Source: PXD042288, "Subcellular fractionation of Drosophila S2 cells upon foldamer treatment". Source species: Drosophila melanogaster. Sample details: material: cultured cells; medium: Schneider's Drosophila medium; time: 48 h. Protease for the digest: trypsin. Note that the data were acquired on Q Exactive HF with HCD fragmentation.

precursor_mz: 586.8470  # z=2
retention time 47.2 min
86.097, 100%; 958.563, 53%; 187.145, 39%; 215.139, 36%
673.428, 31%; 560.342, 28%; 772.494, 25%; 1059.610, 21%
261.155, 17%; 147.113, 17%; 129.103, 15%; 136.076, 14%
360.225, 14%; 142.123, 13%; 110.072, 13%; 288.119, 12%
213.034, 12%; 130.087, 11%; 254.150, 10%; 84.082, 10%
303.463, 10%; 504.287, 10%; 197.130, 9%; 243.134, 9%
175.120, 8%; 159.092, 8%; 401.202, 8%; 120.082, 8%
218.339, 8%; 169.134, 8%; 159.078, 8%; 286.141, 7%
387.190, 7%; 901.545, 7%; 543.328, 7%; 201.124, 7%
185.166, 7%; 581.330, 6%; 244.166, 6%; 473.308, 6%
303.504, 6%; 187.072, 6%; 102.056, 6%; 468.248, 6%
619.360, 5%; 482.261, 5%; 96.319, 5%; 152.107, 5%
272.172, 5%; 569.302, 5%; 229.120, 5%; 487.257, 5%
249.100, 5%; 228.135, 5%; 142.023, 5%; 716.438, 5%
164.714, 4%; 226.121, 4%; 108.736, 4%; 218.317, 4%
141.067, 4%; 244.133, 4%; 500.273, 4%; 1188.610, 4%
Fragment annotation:
m/z 147.113: y1+ +K
m/z 261.155: y2+ +N
m/z 360.225: y3+ +V
m/z 473.308: y4+ +I
m/z 560.342: y5+ +S
m/z 673.428: y6+ +L
m/z 772.494: y7+ +V
m/z 901.545: y8+ +E
m/z 958.563: y9+ +G
m/z 1059.610: y10+ +T
m/z 215.139: b2+ +LT
m/z 401.202: b4+ +GE
m/z 500.273: b5+ +V
m/z 129.103: y1-H2O+
m/z 130.087: y1-NH3+
m/z 244.133: y2-NH3+
m/z 197.130: b2-H2O+
m/z 254.150: b3-H2O+
m/z 482.261: b5-H2O+
m/z 187.145: a2+
m/z 244.166: a3+
m/z 141.067: int. TG-H2O
m/z 159.078: int. TG
m/z 187.072: int. GE
m/z 201.124: int. LS
m/z 229.120: int. EV
m/z 286.141: int. GEV
m/z 288.119: int. TGE
m/z 387.190: int. TGEV
m/z 84.082: imm. K-NH3
m/z 86.097: imm. L/I
m/z 102.056: imm. E
Match: LTGEVLSIVNK (confidence 99%)
Formula: C52H93N13O17; Theoretical neutral mass: 1171.6812 Da; Intensity explained: 71%; Observed mass: 1171.679 Da; Order not fixed by the main ion series: none